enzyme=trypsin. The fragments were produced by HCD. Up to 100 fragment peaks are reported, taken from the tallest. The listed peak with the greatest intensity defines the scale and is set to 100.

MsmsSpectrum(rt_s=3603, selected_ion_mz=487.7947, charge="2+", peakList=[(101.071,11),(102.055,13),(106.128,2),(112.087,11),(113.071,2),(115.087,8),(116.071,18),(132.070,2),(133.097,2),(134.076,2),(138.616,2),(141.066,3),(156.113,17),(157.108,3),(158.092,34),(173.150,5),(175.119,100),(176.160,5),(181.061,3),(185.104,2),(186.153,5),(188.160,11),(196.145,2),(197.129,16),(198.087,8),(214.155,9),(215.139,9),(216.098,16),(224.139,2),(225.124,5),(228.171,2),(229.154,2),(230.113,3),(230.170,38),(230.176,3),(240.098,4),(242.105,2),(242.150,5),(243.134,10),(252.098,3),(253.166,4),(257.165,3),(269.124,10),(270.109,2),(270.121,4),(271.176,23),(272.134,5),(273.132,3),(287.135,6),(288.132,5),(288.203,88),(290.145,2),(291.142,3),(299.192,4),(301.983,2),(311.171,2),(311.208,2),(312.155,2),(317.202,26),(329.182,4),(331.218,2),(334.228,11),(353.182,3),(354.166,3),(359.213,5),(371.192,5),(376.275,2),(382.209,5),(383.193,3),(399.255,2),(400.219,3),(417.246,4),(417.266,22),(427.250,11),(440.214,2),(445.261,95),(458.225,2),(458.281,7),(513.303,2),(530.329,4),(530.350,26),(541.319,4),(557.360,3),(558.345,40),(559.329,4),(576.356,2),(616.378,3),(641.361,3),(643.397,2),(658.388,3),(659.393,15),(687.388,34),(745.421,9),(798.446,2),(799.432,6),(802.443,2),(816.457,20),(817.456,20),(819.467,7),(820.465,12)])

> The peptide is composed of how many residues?
It contains 7 residues.

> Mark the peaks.
175.12 y1 +R, 288.20 y2 +L, 417.25 y3 +E, 530.33 y4 +L, 658.39 y6 +GA, 317.20 b1 +[+229.1629]-S, 445.26 b3 +GA, 558.35 b4 +L, 687.39 b5 +E, 157.11 y1-H2O, 158.09 y1-NH3, 271.18 y2-NH3, 400.22 y3-NH3, 513.30 y4-NH3, 641.36 y6-NH3, 427.25 b3-H2O, 417.27 a3, 530.35 a4, 659.39 a5, 215.14 int. LE-CO, 225.12 int. LE-H2O, 242.15 int. GAL, 243.13 int. LE, 371.19 int. GALE, 102.06 imm. E, 112.09 imm. R-NH3, 230.17 whole tag

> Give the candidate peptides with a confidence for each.
[+229.1629]-SGALELR
Confidence: 95%